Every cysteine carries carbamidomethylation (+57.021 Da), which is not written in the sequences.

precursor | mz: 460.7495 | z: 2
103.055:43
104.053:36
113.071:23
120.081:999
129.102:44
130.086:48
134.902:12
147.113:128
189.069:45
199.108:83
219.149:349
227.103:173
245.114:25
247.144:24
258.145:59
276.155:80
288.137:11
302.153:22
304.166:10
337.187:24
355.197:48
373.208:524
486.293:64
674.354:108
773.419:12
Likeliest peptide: FVGMLPEK
Estimated probability: 99%
Explained intensity: 96%; Cleavages seen: 7 of 7; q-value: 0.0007; From protein: Destrin (Dstn, Q9R0P5); Residues: 71-78; Specificity: one end was not made by the enzyme
Assignments:
103.055:43 "?"
104.053:36 "Imm-M"
113.071:23 "?"
120.081:999 "Imm-F"
129.102:44 "y_1-H2O"
130.086:48 "y_1-NH3"
134.902:12 "?"
147.113:128 "y_1"
189.069:45 "int. GM"
199.108:83 "int. PE-CO"
219.149:349 "a_2"
227.103:173 "int. PE"
245.114:25 "?"
247.144:24 "b_2"
258.145:59 "y_2-H2O"
276.155:80 "y_2"
288.137:11 "int. VGM"
302.153:22 "int. GML"
304.166:10 "b_3"
337.187:24 "?"
355.197:48 "y_3-H2O"
373.208:524 "y_3"
486.293:64 "y_4"
674.354:108 "y_6"
773.419:12 "y_7"

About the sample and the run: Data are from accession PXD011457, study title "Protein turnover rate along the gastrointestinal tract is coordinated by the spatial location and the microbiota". Sample source (organism): Mus musculus. Sample conditions: treatment: germ-free. Digestion: trypsin. Fragmented using HCD.